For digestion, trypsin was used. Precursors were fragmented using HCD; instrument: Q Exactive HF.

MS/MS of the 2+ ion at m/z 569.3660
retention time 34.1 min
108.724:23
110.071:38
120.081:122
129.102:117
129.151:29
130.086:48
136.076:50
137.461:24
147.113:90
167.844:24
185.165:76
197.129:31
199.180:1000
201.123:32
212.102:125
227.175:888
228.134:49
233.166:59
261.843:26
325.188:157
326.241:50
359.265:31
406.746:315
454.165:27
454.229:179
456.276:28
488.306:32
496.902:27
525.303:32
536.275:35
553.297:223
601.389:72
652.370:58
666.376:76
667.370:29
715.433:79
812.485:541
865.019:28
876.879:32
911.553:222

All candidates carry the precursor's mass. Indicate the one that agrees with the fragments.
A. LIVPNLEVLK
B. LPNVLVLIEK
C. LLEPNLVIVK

LIVPNLEVLK, listed as A. Matched b and y ions by option: 11 for A, 3 for B and 5 for C.

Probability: 0.99
Fragment matches: [(129.102, "y1-H2O+"), (130.086, "y1-NH3+"), (147.113, "y1+"), (197.129, "VP internal"), (199.180, "a2+"), (212.102, "PN internal"), (227.175, "b2+"), (228.134, "NL internal"), (325.188, "PNL internal"), (326.241, "b3+"), (359.265, "y3+"), (406.746, "y7++"), (454.229, "PNLE internal"), (456.276, "y8++"), (488.306, "y4+"), (553.297, "PNLEV internal"), (601.389, "y5+"), (666.376, "PNLEVL internal"), (715.433, "y6+"), (812.485, "y7+"), (911.553, "y8+")]